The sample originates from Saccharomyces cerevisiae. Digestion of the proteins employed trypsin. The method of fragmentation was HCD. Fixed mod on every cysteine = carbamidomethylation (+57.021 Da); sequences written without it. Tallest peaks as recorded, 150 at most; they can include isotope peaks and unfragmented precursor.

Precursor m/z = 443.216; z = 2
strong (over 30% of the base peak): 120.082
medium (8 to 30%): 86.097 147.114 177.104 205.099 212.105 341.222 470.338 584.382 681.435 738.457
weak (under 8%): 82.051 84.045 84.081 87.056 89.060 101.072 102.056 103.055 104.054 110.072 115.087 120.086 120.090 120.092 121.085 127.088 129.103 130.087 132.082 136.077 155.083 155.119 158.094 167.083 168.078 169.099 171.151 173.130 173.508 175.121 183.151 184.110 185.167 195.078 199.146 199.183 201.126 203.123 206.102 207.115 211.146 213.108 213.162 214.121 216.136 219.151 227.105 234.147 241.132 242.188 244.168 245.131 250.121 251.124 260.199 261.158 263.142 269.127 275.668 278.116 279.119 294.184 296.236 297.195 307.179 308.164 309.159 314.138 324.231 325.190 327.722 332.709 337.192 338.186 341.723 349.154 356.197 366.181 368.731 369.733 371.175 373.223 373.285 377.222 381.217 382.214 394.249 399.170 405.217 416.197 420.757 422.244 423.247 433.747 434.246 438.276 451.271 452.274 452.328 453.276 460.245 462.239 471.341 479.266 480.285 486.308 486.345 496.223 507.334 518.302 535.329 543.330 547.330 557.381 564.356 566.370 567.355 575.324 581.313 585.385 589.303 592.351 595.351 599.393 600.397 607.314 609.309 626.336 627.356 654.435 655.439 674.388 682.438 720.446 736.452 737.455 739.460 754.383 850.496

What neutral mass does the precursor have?
Using (m/z − 1.00728) × 2, the mass is 884.417 Da.

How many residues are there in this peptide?
Residue count: 7.

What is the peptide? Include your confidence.
MFFPESK, probability 90%

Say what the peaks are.
120.082 -> Imm-F | 147.114 -> y1 | 129.103 -> y1-H2O | 130.087 -> y1-NH3 | 251.124 -> a2 | 84.081 -> Imm-K-NH3 | 460.245 -> y4 | 104.054 -> Imm-M | 234.147 -> y2 | 607.314 -> y5 | 84.045 -> Imm-E-H2O | 279.119 -> b2 | 102.056 -> Imm-E | 754.383 -> y6 | 314.138 -> PES internal | 216.136 -> y2-H2O | 589.303 -> y5-H2O

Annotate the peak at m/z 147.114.
It is y1 at m/z 147.114: the last residue (K), charge 1+.